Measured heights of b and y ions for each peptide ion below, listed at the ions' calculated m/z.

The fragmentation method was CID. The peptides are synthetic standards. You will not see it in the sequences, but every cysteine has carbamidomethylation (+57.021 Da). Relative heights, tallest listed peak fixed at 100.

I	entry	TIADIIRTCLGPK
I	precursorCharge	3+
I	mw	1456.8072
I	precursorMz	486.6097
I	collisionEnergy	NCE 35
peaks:
'147.113': 1 y1 | '207.639': 1 y4 2+ | '215.139': 5 b2 | '244.166': 1 y2
'286.176': 1 b3 | '301.187': 1 y3 | '338.178': 1 y6 2+ | '392.240': 1 b7 2+
'401.203': 1 b4 | '414.271': 1 y4 | '416.229': 1 y7 2+ | '472.771': 1 y8 2+
'514.287': 1 b5 | '529.313': 1 y9 2+ | '574.302': 1 y5 | '586.826': 3 y10 2+
'607.832': 1 b11 2+ | '622.345': 100 y11 2+ | '627.371': 1 b6 | '675.349': 1 y6
'678.887': 2 y12 2+ | '783.472': 1 b7 | '831.451': 1 y7 | '944.535': 1 y8
'1057.619': 1 y9 | '1157.635': 1 b10
$$$$

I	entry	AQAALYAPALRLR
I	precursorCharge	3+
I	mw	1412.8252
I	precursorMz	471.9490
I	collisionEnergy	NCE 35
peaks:
'136.074': 1 imm. Y | '175.119': 1 y1 | '200.103': 60 b2 | '271.140': 32 b3
'279.198': 1 y4 2+ | '288.203': 1 y2 | '342.177': 11 b4 | '363.243': 8 y6 2+
'398.761': 21 y7 2+ | '444.304': 2 y3 | '455.261': 15 b5 | '480.293': 99 y8 2+
'536.835': 51 y9 2+ | '557.388': 1 y4 | '563.822': 1 b11 2+ | '572.353': 100 y10 2+
'618.325': 4 b6 | '620.364': 1 b12 2+ | '628.425': 1 y5 | '671.901': 1 y12 2+
'689.362': 1 b7 | '725.478': 1 y6 | '786.414': 1 b8 | '796.515': 1 y7
'857.452': 1 b9
$$$$

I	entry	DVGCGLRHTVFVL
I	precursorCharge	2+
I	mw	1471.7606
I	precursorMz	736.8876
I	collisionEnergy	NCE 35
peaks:
'215.103': 1 b2 | '231.170': 1 y2 | '272.124': 1 b3 | '358.211': 1 y6 2+
'378.239': 2 y3 | '379.684': 1 b7 2+ | '432.155': 1 b4 | '436.261': 1 y7 2+
'448.214': 1 b8 2+ | '477.307': 4 y4 | '498.738': 7 b9 2+ | '521.314': 1 y9 2+
'548.272': 28 b10 2+ | '578.355': 2 y5 | '601.329': 1 y10 2+ | '602.260': 2 b6
'621.806': 100 b11 2+ | '629.840': 6 y11 2+ | '671.340': 78 b12 2+ | '679.374': 19 y12 2+
'715.414': 6 y6 | '758.361': 4 b7 | '871.515': 4 y7 | '895.420': 5 b8
'984.599': 2 y8 | '996.468': 4 b9 | '1041.620': 3 y9 | '1095.536': 14 b10
'1201.651': 1 y10 | '1242.605': 2 b11 | '1258.672': 1 y11 | '1341.673': 1 b12
'1357.741': 1 y12
$$$$

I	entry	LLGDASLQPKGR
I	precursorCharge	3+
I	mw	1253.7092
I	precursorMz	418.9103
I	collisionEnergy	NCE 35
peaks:
'175.119': 1 y1 | '227.175': 10 b2 | '229.148': 1 y4 2+ | '232.140': 1 y2
'284.197': 1 b3 | '293.177': 1 y5 2+ | '349.719': 1 y6 2+ | '360.235': 1 y3
'393.235': 1 y7 2+ | '399.224': 1 b4 | '428.754': 4 y8 2+ | '457.288': 1 y4
'470.261': 1 b5 | '486.267': 2 y9 2+ | '512.295': 1 b10 2+ | '514.778': 100 y10 2+
'540.806': 1 b11 2+ | '557.293': 1 b6 | '571.320': 9 y11 2+ | '585.347': 1 y5
'670.377': 1 b7 | '698.431': 1 y6 | '785.463': 1 y7 | '798.436': 1 b8
'856.500': 1 y8 | '971.527': 1 y9
$$$$

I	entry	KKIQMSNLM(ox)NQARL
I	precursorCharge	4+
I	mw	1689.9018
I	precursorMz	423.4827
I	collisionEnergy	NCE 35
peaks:
'129.102': 4 b2 2+ | '132.102': 5 y1 | '166.785': 1 b4 3+ | '180.124': 1 y3 2+
'239.476': 1 b6 3+ | '244.153': 3 y4 2+ | '257.197': 3 b2 | '277.490': 1 b7 3+
'288.203': 8 y2 | '301.174': 15 y5 2+ | '315.185': 3 b8 3+ | '315.194': 3 b5 2+
'358.710': 16 b6 2+ | '359.240': 88 y3 | '364.196': 100 b9 3+ | '370.281': 4 b3
'374.692': 24 y6 2+ | '402.211': 36 b10 3+ | '431.234': 2 y7 2+ | '468.576': 10 b12 3+
'472.273': 90 b8 2+ | '487.299': 16 y4 | '488.256': 8 y8 2+ | '498.340': 4 b4
'520.610': 27 b13 3+ | '521.610': 20 y13 3+ | '545.791': 48 b9 2+ | '597.292': 1 y10 2+
'601.342': 39 y5 | '629.380': 1 b5 | '661.321': 1 y11 2+ | '666.842': 1 b11 2+
'702.360': 1 b12 2+ | '716.412': 2 b6 | '748.377': 1 y6 | '830.455': 1 b7
'943.539': 1 b8
$$$$

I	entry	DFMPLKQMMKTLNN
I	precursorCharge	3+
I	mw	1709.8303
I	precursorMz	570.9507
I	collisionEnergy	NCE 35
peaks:
'247.104': 3 y2 | '263.103': 29 b2 | '295.169': 1 y5 2+ | '360.188': 1 y3
'360.689': 3 y6 2+ | '394.143': 17 b3 | '426.209': 3 y7 2+ | '430.720': 3 b7 2+
'461.235': 3 y4 | '490.239': 3 y8 2+ | '491.196': 3 b4 | '496.241': 9 b8 2+
'554.286': 12 y9 2+ | '561.761': 3 b9 2+ | '589.330': 22 y5 | '604.280': 2 b5
'610.828': 3 y10 2+ | '625.808': 3 b10 2+ | '659.354': 100 y11 2+ | '676.332': 16 b11 2+
'720.371': 15 y6 | '724.875': 95 y12 2+ | '732.874': 40 b12 2+ | '789.896': 81 b13 2+
'798.409': 34 y13 2+ | '851.411': 5 y7 | '860.433': 7 b7 | '979.470': 1 y8
'991.474': 4 b8 | '1107.565': 1 y9 | '1122.514': 2 b9 | '1250.609': 1 b10
'1351.657': 1 b11 | '1448.742': 1 y12
$$$$

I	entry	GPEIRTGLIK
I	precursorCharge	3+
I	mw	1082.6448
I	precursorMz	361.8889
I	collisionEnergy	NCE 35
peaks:
'147.113': 6 y1 | '155.081': 30 b2 | '187.144': 2 y3 2+ | '215.655': 1 y4 2+
'260.197': 2 y2 | '266.179': 2 y5 2+ | '277.158': 11 b5 2+ | '284.124': 12 b3
'344.229': 23 y6 2+ | '356.193': 8 b7 2+ | '373.281': 1 y3 | '397.208': 1 b4
'400.771': 100 y7 2+ | '412.735': 3 b8 2+ | '430.302': 3 y4 | '465.293': 2 y8 2+
'469.277': 4 b9 2+ | '513.819': 14 y9 2+ | '531.350': 6 y5 | '553.309': 1 b5
'654.357': 2 b6 | '687.451': 1 y6 | '711.378': 1 b7 | '800.535': 1 y7
'824.462': 4 b8 | '937.547': 1 b9
$$$$

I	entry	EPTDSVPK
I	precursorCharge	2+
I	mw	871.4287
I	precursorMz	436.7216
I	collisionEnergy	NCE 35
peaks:
'147.113': 2 y1 | '227.103': 2 b2 | '244.166': 100 y2 | '323.674': 7 y6 2+
'328.150': 1 b3 | '343.234': 10 y3 | '372.200': 1 y7 2+ | '430.266': 8 y4
'530.209': 1 b5 | '545.293': 5 y5 | '629.278': 1 b6 | '646.341': 6 y6
'726.330': 1 b7 | '743.393': 1 y7
$$$$

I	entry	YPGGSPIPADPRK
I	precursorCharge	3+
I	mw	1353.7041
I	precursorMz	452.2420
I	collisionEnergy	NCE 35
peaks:
'147.113': 3 y1 | '258.150': 2 y4 2+ | '261.123': 11 b2 | '303.214': 1 y2
'318.145': 1 b3 | '342.195': 100 y6 2+ | '375.166': 3 b4 | '400.267': 27 y3
'462.198': 7 b5 | '490.780': 2 y9 2+ | '515.294': 4 y4 | '519.291': 9 y10 2+
'547.801': 82 y11 2+ | '559.251': 20 b6 | '586.331': 5 y5 | '596.328': 29 y12 2+
'604.807': 5 b12 2+ | '672.335': 33 b7 | '683.383': 43 y6 | '769.388': 1 b8
'796.468': 1 y7 | '840.425': 1 b9 | '955.452': 3 b10 | '980.552': 1 y9
$$$$